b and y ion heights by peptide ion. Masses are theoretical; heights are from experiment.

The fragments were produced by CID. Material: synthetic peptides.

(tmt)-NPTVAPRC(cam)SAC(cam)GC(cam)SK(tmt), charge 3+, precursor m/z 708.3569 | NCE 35
-----
344.213 2000 b1
376.276 500 y1
441.266 100 b2
463.308 500 y2
483.290 300 b7(2+)
542.314 500 b3
563.305 100 b8(2+)
579.749 200 y8(2+)
606.821 200 b9(2+)
623.338 700 y3
641.382 1300 b4
642.340 600 b10(2+)
657.799 200 y9(2+)
680.360 1400 y4
712.419 700 b5
741.844 900 y11(2+)
791.378 700 y12(2+)
830.881 200 b13(2+)
840.391 800 y5
841.902 600 y13(2+)
874.397 400 b14(2+)
890.429 10000 y14(2+)
911.428 400 y6
965.573 200 b7
998.460 400 y7
1158.490 300 y8
-----

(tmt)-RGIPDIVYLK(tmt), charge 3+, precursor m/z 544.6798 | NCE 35
-----
222.150 100 b2(2+)
326.715 100 y3(2+)
327.218 100 b4(2+)
376.276 2400 y1
384.732 10000 b5(2+)
441.274 1801 b6(2+)
489.360 2800 y2
490.808 3799 b7(2+)
556.377 100 b3
572.340 1700 b8(2+)
628.882 700 b9(2+)
652.423 3501 y3
653.430 1200 b4
751.492 800 y4
768.457 300 b5
864.576 1899 y5
881.541 800 b6
980.609 600 b7
-----

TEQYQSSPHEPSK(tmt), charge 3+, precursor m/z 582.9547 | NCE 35
-----
231.098 1000 b2
232.158 200 y2(2+)
280.684 100 y3(2+)
359.156 700 b3
376.276 700 y1
413.735 1500 y5(2+)
462.261 3000 y6(2+)
463.308 900 y2
505.777 4199 y7(2+)
522.219 700 b4
529.731 1600 b9(2+)
549.293 3701 y8(2+)
560.361 4199 y3
594.252 600 b10(2+)
613.322 1600 y9(2+)
642.778 200 b11(2+)
650.278 700 b5
686.294 600 b12(2+)
689.403 300 y4
694.854 6299 y10(2+)
737.310 800 b6
758.883 10000 y11(2+)
823.405 100 y12(2+)
824.342 500 b7
826.462 300 y5
923.515 100 y6
1010.547 100 y7
-----